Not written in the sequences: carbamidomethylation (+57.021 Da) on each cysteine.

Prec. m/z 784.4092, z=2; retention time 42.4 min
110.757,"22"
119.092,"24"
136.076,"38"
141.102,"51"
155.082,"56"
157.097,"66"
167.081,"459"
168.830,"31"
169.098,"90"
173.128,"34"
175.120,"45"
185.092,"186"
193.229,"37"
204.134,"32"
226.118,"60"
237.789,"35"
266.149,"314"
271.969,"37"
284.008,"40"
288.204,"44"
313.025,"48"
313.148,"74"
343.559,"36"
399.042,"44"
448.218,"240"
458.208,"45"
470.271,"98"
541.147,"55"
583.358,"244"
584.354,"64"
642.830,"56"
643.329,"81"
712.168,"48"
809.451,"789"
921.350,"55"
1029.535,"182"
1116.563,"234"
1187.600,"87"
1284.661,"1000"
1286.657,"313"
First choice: PSVPASGYPELPTPR
Confidence: almost certain, 99%
Other possibilities: none found
Bond coverage: 9 of 14 | Organism: Homo sapiens
Explained peaks:
110.757,"22" = n/a
119.092,"24" = n/a
136.076,"38" = imm Y
141.102,"51" = int(PA-CO)
155.082,"56" = n/a
157.097,"66" = a2
167.081,"459" = b2-H2O
168.830,"31" = n/a
169.098,"90" = int(PA)
173.128,"34" = n/a
175.120,"45" = y1
185.092,"186" = b2
193.229,"37" = n/a
204.134,"32" = n/a
226.118,"60" = n/a
237.789,"35" = n/a
266.149,"314" = b3-H2O
271.969,"37" = n/a
284.008,"40" = n/a
288.204,"44" = n/a
313.025,"48" = n/a
313.148,"74" = int(PASG)
343.559,"36" = n/a
399.042,"44" = n/a
448.218,"240" = n/a
458.208,"45" = n/a
470.271,"98" = y4
541.147,"55" = n/a
583.358,"244" = y5
584.354,"64" = n/a
642.830,"56" = y12^2+
643.329,"81" = y12^2+ M+1
712.168,"48" = n/a
809.451,"789" = y7
921.350,"55" = n/a
1029.535,"182" = y9
1116.563,"234" = y10
1187.600,"87" = y11
1284.661,"1000" = y12
1286.657,"313" = n/a

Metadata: organism=Homo sapiens. Tandem mass spectra were obtained by HCD.